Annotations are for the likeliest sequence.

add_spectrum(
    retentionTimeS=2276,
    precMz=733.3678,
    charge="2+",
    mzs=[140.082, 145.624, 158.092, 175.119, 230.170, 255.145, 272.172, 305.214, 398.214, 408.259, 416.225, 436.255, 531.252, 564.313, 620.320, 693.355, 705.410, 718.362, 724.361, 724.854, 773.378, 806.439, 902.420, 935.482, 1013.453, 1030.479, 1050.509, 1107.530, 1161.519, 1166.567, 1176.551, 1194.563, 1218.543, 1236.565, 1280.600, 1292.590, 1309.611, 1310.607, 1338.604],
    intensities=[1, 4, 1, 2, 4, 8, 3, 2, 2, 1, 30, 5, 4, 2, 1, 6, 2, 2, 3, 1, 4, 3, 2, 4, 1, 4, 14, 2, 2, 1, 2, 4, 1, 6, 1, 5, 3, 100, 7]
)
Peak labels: 158.092 is y1-NH3, 175.119 is y1, 255.145 is y2-NH3, 272.172 is y2, 305.214 is intact tag, 398.214 is y4-H2O, 408.259 is a1, 416.225 is y4, 436.255 is b1, 531.252 is y5, 564.313 is b2, 693.355 is b3, 724.361 is p-H2O^2, 724.854 is p-NH3^2, 773.378 is y7, 806.439 is b4, 902.420 is y8, 935.482 is b5, 1013.453 is y9-NH3, 1030.479 is y9, 1050.509 is b6, 1107.530 is b7, 1166.567 is a8, 1176.551 is b8-H2O, 1194.563 is b8
Proposed sequence: [+304.2071]-MQELEDGSPR [0.99]
Calculated mass: 1464.7203 Da
Bond coverage: 9 of 9
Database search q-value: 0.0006
Precursor neutral mass: 1464.721 Da

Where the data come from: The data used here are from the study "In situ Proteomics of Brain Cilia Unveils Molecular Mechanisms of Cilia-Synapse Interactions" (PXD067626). The material is from Mus musculus. Experimental condition: extract: streptavidin-enriched biotinylated proteins; fraction: fraction 1. Enzyme used for proteolysis: trypsin. Fragmented using HCD.